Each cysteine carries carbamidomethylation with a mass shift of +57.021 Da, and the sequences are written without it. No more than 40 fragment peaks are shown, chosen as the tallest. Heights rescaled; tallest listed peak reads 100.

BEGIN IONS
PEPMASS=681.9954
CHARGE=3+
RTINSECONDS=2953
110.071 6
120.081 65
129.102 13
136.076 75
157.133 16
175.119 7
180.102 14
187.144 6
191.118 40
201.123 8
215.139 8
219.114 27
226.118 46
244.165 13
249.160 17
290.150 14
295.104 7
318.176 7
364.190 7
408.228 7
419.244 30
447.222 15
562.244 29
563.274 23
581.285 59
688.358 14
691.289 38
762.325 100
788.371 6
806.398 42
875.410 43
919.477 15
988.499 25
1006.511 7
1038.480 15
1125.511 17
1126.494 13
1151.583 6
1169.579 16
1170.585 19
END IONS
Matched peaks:
110.071	immonium H
129.102	y1-H2O
136.076	immonium Y
201.123	int LS
226.118	int PQ
318.176	y3
364.190	int LSY
447.222	y4
562.244	y5
563.274	b5-H2O
581.285	b5
691.289	y6
762.325	y7
788.371	b7-H2O
806.398	b7
875.410	y8
919.477	b8
988.499	b9-H2O
1006.511	b9
1038.480	y9
1125.511	y10
1151.583	b10-H2O
1169.579	b10
1170.585	b10 isotope
Best match: HGLSWPQLSYIAEDENGK
Probability correct: 99%
Molecular formula: C91H134N24O30
Precursor error: -2.6 ppm
Matched intensity: 68%
Organism: Homo sapiens
Order taken from the database: H1-W5, P6-Q7, N16-K18

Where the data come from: The origin of the sample is Homo sapiens. Acquired with HCD fragmentation.